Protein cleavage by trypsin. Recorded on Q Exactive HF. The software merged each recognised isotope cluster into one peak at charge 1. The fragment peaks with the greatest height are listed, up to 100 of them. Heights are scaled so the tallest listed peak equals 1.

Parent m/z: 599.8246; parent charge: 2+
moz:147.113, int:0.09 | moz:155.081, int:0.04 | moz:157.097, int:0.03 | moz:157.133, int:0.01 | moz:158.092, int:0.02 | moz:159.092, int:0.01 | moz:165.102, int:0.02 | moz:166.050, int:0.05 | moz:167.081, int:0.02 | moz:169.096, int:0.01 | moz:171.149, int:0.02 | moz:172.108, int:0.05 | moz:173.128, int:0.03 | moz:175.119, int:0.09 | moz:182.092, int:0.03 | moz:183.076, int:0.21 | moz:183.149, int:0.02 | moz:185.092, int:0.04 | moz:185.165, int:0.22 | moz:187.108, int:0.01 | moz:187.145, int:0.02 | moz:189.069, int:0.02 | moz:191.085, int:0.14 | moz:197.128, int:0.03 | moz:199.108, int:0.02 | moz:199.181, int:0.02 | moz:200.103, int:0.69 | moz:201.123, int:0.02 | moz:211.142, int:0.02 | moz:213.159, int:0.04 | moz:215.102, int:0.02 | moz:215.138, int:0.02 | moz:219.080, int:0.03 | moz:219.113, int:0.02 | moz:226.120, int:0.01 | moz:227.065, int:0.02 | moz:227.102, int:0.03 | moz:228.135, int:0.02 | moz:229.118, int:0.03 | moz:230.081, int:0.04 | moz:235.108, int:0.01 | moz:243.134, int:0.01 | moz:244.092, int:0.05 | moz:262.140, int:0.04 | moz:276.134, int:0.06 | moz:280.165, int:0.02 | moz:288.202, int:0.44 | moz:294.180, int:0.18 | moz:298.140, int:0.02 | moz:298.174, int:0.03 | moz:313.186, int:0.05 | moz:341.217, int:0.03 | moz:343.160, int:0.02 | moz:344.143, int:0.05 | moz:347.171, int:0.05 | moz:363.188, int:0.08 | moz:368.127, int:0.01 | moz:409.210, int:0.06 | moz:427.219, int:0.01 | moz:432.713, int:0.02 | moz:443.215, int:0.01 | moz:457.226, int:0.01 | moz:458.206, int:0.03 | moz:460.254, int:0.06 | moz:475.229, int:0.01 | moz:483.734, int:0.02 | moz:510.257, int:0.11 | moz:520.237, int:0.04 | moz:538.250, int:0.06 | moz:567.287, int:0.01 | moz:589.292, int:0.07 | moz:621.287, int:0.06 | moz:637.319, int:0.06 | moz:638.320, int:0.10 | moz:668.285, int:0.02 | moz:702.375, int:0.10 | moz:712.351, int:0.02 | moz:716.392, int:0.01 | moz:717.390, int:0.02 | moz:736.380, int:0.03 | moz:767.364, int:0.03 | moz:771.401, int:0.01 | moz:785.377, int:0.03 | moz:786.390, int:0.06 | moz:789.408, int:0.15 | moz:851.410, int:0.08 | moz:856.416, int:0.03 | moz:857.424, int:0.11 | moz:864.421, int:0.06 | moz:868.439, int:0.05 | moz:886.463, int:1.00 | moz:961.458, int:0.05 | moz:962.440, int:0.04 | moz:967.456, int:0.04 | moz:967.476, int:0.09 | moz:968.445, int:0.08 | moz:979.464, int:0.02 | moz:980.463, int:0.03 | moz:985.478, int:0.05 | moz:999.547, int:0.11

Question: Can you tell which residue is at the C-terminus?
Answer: Residue: arginine (R).

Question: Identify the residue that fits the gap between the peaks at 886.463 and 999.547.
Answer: The observed gap, 113.084, agrees with the residue mass of leucine or isoleucine (L/I), 113.084.

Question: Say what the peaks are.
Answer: 175.119 y1 +R, 288.202 y2 +L, 460.254 y4 +GD, 589.292 y5 +E, 702.375 y6 +L, 789.408 y7 +S, 886.463 y8 +P, 999.547 y9 +L, 200.103 b2 +AQ, 313.186 b3 +L, 158.092 y1-NH3, 771.401 y7-H2O, 182.092 b2-H2O, 183.076 b2-NH3, 172.108 a2, 157.097 int PS-CO, 167.081 int PS-H2O, 173.128 int SL-CO, 183.149 int LP-CO, 185.092 int PS, 201.123 int SL, 211.142 int LP, 215.138 int LE-CO, 229.118 int DL, 243.134 int LE, 280.165 int LPS-H2O, 298.174 int LPS, 427.219 int PSLE

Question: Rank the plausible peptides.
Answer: AQLPSLEGDLR (confidence 99%)

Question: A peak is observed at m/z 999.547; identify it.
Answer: At m/z 999.547 the ion is y9, which denotes the last 9 residues (LPSLEGDLR), charge 1+.

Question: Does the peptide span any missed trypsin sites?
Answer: Missed sites: 0.